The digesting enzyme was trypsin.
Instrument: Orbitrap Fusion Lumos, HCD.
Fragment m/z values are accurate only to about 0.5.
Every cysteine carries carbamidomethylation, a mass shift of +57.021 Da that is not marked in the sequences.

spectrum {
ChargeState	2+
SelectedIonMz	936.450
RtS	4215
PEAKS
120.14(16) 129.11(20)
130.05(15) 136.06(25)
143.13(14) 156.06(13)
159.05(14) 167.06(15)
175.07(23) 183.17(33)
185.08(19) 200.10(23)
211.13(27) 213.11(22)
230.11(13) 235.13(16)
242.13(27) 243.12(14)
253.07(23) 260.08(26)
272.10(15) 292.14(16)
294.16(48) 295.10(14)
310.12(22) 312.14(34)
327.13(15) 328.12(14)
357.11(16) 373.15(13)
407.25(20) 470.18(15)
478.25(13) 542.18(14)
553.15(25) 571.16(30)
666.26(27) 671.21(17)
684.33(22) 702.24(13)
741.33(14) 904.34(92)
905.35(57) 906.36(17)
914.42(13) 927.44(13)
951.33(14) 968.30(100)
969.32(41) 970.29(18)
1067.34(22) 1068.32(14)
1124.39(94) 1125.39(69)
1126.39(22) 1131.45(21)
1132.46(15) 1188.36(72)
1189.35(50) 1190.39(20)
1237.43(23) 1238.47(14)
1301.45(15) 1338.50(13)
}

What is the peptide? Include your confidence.
1. SGDPLTIGYPSIEGM(ox)YR (confidence 0.99)

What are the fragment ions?
y1+ +R	175.07
y4+ +GM(ox)Y	542.18
y5+ +E	671.21
y8+ +PSI	968.30
y9+ +Y	1131.45
y10+ +G	1188.36
y11+ +I	1301.45
b3+ +SGD	260.08
b4+ +P	357.11
b5+ +L	470.18
b6+ +T	571.16
b7+ +I	684.33
b8+ +G	741.33
b9+ +Y	904.34
y8-NH3+	951.33
b6-H2O+	553.15
b7-H2O+	666.26
parent-H2O++	927.44
immonium Y	136.06
b9+ M+1	905.35
y8+ M+1	969.32
y9+ M+1	1132.46
y10+ M+1	1189.35